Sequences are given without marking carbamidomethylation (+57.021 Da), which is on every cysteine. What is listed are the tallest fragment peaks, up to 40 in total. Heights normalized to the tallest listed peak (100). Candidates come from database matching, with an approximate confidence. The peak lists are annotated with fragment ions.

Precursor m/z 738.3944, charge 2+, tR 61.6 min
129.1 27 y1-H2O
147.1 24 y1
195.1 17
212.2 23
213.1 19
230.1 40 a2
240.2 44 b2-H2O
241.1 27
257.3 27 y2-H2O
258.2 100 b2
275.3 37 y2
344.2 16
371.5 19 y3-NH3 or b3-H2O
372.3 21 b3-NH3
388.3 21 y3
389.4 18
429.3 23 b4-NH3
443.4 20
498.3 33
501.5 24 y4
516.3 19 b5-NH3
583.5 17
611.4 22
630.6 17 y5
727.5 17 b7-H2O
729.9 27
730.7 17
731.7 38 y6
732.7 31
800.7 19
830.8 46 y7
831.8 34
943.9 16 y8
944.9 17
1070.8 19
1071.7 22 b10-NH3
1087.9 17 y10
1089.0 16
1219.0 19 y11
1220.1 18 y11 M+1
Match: QEMGSIVTELIQK
Confidence: 99%
PTMs: none; Formula: C63H110N16O22S; Mass error: +2.8 ppm; Cleavages seen: 10 of 12; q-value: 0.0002; Measured neutral mass: 1474.774 Da

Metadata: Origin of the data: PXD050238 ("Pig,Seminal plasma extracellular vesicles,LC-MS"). This one is from Sus scrofa domesticus. Recorded for this sample: strain: Yorkshire; material: seminal plasma extracellular vesicles; extract: ultracentrifugation-isolated vesicles, urea lysis, FASP trypsin digest. Proteolytic enzyme: trypsin. Acquisition details: instrument Orbitrap Fusion, fragmentation HCD. Expect fragment mass errors of up to 0.5 m/z.